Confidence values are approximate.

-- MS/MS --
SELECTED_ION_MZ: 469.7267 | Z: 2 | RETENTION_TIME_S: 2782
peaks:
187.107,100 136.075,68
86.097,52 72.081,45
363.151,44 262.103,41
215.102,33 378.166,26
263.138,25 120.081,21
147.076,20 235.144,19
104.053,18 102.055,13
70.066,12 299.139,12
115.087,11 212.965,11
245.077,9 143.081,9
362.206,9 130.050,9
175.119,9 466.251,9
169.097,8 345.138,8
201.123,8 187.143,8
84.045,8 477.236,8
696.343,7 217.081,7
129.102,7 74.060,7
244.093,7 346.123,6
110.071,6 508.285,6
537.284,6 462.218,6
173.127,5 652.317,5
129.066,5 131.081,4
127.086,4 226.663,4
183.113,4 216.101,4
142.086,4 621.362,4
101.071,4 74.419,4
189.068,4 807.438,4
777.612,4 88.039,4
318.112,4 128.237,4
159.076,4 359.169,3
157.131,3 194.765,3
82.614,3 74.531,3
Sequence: DVYVVTDQ
Confidence: almost certain, 99%
Modifications: none
Precursor mass error: -0.5 ppm
Intensity explained: 64%
Protein: Transmembrane glycoprotein NMB (GPNMB, A0AAA9T0T2)
Stretches of unproven order: D1-V2
Identified fragments:
ion	m/z
V immonium	72.081
T immonium	74.060
Q-NH3 immonium	84.045
a1	88.039
Q immonium	101.071
y1-H2O	129.066
y1-NH3	130.050
Y immonium	136.075
y1	147.076
int. VT-CO	173.127
int. VT-H2O	183.113
a2	187.107
int. VT	201.123
b2	215.102
int. TD	217.081
int. VY-CO	235.144
y2-H2O	244.093
y2-NH3	245.077
y2	262.103
int. VY	263.138
y3-H2O	345.138
y3-NH3	346.123
int. VYV	362.206
y3	363.151
b3	378.166
y4	462.218
b4	477.236

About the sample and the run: The material is from Bos taurus. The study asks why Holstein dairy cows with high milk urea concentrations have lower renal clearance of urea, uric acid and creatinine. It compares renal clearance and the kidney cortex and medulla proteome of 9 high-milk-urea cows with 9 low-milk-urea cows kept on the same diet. Protease used: trypsin. Which instrument? Q Exactive HF.